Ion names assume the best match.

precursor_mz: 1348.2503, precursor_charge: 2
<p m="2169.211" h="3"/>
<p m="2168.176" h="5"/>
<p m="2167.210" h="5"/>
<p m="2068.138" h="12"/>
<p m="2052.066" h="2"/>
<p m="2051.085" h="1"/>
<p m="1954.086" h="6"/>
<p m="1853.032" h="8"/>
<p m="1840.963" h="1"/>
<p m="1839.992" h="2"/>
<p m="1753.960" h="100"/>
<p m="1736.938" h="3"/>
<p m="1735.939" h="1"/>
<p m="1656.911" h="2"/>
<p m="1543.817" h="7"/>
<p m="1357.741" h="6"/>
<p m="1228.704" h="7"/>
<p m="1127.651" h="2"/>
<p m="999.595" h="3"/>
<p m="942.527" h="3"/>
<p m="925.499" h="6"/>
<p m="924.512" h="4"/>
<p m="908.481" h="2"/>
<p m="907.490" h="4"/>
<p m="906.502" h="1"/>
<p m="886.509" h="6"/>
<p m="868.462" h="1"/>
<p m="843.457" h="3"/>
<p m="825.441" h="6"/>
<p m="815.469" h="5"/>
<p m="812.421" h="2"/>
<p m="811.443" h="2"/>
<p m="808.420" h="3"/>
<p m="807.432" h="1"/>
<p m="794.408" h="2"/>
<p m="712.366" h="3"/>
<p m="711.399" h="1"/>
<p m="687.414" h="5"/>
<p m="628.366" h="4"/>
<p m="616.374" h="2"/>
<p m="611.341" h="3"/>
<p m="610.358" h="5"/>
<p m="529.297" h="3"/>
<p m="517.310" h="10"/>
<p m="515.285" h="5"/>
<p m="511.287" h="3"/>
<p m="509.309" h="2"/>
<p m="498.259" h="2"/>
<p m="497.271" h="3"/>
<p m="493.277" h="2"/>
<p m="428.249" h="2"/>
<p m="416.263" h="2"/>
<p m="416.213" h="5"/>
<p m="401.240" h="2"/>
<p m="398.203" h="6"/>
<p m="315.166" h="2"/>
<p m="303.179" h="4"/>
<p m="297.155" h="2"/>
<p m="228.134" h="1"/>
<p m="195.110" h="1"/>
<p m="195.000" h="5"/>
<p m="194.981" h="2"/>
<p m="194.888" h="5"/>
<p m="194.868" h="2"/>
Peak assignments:
ion	m/z
b2	228.134
b3-H2O	297.155
y2	303.179
b3	315.166
b4-H2O	398.203
int. STLV	401.240
b4	416.213
y3	416.263
int. TLVN	428.249
b5-H2O	511.287
y4	517.310
b5	529.297
b6-H2O	610.358
b6-NH3	611.341
y5	616.374
b6	628.366
y6	687.414
y7	815.469
b8-H2O	825.441
b8	843.457
y8	886.509
b9-H2O	924.512
b9-NH3	925.499
b9	942.527
y9	999.595
y10	1127.651
y11	1228.704
y12	1357.741
y13	1543.817
y14	1656.911
y15-H2O	1735.939
y15-NH3	1736.938
y15	1753.960
y16	1853.032
y17	1954.086
y18-NH3	2051.085
y18	2068.138
y19	2167.210
Potential peptides:
#1 INSTLVNTVPLWETQLAQAVTIQR	very likely
Chemical formula: C120H199N33O37 | Monoisotopic mass: 2694.4705 Da | Explained intensity: 80% | Cleavages seen: 21 of 23 | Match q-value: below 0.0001 | Protein match: Toxic anion resistance family protein (Pden_2951, A1B691) | Neutral mass: 2694.486 Da | Stretches of unproven order: I1-N2, Q23-R24

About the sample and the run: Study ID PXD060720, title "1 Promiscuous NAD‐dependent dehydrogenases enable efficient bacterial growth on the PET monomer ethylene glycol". Species sampled: Paracoccus denitrificans SD1. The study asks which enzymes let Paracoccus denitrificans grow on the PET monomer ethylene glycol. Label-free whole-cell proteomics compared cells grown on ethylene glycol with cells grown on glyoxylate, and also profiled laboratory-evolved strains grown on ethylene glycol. Sample conditions: material: cells. Enzyme used for proteolysis: trypsin. Recorded with HCD fragmentation (instrument: Orbitrap Exploris 480).